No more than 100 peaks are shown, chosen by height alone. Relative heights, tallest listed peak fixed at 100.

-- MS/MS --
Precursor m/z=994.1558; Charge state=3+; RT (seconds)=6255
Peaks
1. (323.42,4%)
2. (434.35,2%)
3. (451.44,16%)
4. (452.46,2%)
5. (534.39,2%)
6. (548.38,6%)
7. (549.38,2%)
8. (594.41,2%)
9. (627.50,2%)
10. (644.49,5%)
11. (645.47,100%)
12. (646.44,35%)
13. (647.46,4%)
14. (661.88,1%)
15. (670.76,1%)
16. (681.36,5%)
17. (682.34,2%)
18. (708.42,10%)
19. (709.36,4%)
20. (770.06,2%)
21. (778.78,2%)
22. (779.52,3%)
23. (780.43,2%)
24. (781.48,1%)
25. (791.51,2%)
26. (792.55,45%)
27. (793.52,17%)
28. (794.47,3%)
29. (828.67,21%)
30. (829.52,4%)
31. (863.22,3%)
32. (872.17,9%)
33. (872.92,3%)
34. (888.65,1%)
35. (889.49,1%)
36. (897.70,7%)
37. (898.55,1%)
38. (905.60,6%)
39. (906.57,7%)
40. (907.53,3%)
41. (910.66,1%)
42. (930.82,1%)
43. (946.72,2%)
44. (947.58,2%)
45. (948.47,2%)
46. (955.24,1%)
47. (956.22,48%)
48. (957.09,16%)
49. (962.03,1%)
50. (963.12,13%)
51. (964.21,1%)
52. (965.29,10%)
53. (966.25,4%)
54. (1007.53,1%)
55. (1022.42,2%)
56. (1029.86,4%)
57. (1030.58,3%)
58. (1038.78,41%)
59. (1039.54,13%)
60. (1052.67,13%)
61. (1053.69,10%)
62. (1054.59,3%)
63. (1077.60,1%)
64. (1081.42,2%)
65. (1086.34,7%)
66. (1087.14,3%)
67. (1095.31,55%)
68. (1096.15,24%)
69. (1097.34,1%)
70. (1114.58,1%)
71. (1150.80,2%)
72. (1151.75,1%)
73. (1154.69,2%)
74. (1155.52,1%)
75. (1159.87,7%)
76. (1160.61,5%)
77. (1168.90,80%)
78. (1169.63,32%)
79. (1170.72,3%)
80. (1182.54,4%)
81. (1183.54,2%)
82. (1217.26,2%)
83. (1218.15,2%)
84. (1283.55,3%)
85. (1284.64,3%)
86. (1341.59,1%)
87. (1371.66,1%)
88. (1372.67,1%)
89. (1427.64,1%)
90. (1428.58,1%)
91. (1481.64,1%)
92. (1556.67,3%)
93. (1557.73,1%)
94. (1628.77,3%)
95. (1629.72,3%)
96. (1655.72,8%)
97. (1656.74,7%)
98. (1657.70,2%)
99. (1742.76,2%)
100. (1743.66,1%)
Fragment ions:
645.47  y3
1168.90  b18++
1095.31  b17++
956.22  b15-H2O++
792.55  y4
1038.78  b16++
646.44  y3 13C
828.67  b12++
793.52  y4 13C
451.44  y1
1052.67  y6
708.42  b3
1053.69  y6 13C
965.29  b15++
872.17  b13++
1655.72  b12
906.57  b14-H2O++
1656.74  b12 13C
905.60  y5
548.38  y2
1182.54  b7
323.42  y3++
709.36  b3 13C
1556.67  b11
1283.55  b8
627.50  y3-H2O
594.41  b2
1183.54  b7 13C
1217.26  b19++
549.38  y2 13C
452.46  y1 13C
1742.76  b13
1743.66  b13 13C
1427.64  b10
1557.73  b11 13C
1428.58  b10 13C
Suggested sequence: (tmtpro)-EC(cam)NPC(cam)GC(cam)TGSEVSSVFIFPPK(tmtpro) (prob. 0.99)
Mods: a TMTpro tag on the N-terminus, carbamidomethylation on C2, carbamidomethylation on C5, carbamidomethylation on C7 and a TMTpro tag on K21; Chemical formula: C117[13C]14H204N28[15N]4O40S3; Theoretical neutral mass: 2979.4426 Da; Mass error: +1.0 ppm; Explained intensity: 71%; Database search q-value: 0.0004; Observed mass: 2979.446 Da

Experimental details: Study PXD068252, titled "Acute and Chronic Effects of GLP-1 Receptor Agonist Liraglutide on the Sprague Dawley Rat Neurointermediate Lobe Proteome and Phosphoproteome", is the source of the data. The sample was sourced from Rattus norvegicus. Conditions of this sample: material: neurointermediate lobe of pituitary; strain: Sprague Dawley; fraction: 10. Proteins were subjected to digestion with trypsin. The measurements used Orbitrap Fusion Lumos as the mass spectrometer and CID for fragmentation. Low-resolution MS/MS; allow 0.5 m/z on fragment masses.